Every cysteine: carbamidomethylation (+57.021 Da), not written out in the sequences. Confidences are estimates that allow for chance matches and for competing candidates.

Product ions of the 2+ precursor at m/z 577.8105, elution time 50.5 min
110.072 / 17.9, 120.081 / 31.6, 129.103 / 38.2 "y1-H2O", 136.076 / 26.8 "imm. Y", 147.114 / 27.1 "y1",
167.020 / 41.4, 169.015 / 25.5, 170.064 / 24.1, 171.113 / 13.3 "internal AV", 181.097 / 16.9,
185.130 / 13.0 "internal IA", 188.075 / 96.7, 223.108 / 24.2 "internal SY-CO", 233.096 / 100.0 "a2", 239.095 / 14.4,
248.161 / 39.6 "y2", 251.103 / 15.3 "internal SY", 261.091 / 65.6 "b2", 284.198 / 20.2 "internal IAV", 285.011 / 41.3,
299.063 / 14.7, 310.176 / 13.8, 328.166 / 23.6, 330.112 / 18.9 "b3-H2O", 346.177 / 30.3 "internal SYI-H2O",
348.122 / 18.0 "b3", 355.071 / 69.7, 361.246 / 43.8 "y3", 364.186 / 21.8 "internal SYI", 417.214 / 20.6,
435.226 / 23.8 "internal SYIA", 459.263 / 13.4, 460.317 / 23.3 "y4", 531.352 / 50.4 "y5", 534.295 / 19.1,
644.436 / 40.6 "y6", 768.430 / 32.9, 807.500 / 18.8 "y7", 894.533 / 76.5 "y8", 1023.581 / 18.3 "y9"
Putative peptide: MESYIAVLTK [0.99]
Modified residues: none
Formula: C52H87N11O16S
Theoretical neutral mass: 1153.6053 Da
Residues the ladder does not order: none

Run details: Sample source (organism): Homo sapiens. Fragmentation was carried out by HCD.